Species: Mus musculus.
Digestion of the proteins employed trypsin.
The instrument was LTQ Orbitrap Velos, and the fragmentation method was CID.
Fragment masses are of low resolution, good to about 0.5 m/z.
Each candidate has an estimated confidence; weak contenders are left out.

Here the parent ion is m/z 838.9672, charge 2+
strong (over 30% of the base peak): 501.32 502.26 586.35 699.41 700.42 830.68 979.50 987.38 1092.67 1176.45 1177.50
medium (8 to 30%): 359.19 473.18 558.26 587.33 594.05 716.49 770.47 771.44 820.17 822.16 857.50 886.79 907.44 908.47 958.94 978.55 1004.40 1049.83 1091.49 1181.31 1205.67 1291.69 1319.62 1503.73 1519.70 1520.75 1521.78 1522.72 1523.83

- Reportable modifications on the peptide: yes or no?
  Yes, the following: a TMT 6/10/11-plex tag on the N-terminus.

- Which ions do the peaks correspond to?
  501.32,y4
907.44,y8
978.55,y9 +A
1091.49,y10 +L
359.19,b1 +[TMT6plex]-E
473.18,b2 +N
586.35,b3 +L
699.41,b4 +L
770.47,b5 +A
857.50,b6 +S
594.05,y11-H2O^2
558.26,a3

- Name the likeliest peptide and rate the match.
  - [TMT6plex]-ENLLASFGDNIVR (high)

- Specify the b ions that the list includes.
  b1, b2, b3, b4, b5 and b6.

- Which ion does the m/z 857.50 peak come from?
  Peak m/z 857.50 -> b6: the first 6 residues (ENLLAS), charge 1+.

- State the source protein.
  JmjC domain-containing protein 8 (Jmjd8, Q3TA59), residues 89 to 101.

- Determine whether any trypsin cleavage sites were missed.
  No, none.